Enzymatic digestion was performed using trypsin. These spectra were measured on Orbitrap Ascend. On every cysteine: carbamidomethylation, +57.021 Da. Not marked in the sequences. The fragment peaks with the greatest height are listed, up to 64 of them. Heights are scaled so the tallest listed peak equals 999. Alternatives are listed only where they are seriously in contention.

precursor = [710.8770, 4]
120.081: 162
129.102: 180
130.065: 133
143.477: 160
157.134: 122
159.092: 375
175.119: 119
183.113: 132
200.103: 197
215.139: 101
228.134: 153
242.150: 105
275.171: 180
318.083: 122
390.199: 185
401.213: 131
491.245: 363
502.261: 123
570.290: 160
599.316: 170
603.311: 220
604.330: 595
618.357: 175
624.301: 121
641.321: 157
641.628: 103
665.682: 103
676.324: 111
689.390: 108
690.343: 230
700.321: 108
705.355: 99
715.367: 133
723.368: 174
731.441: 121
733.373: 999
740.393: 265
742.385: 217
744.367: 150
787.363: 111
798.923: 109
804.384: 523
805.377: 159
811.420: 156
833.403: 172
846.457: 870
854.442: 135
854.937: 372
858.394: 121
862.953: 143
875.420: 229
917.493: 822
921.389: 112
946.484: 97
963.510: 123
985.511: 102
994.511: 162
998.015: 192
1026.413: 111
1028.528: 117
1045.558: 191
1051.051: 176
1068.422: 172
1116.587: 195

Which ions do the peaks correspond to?
* 733.373 = y7
* 846.457 = y8
* 917.493 = y9
* 604.330 = y6
* 491.245 = y5
* 740.393 = b8
* 742.385 = b14^2
* 200.103 = int. QA
* 1116.587 = y11
* 998.015 = b19^2
* 1045.558 = y10
* 390.199 = y4
* 129.102 = y1-H2O
* 275.171 = y3
* 1051.051 = y19^2
* 723.368 = b8-NH3
* 994.511 = y18^2
* 570.290 = b6
* 641.321 = b7
* 228.134 = b2
* 862.953 = b16^2
* 854.442 = b16-NH3^2
* 715.367 = y7-H2O
* 624.301 = b7-NH3
* 1028.528 = y10-NH3
* 798.923 = b15^2
* 242.150 = int. LQ
* 985.511 = y18-H2O^2
* 215.139 = int. LT

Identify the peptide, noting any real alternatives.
{"LNGGDIAVLCQDKVLQAQALELTDAGK": "99%"}

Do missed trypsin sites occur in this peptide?
1, on the C-terminal side of K13.

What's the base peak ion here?
m/z 733.373 is assigned as y7, that is, the last 7 residues (ELTDAGK), charge 1+.

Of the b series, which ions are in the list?
b2, b6, b7, b8, b14, b15, b16 and b19.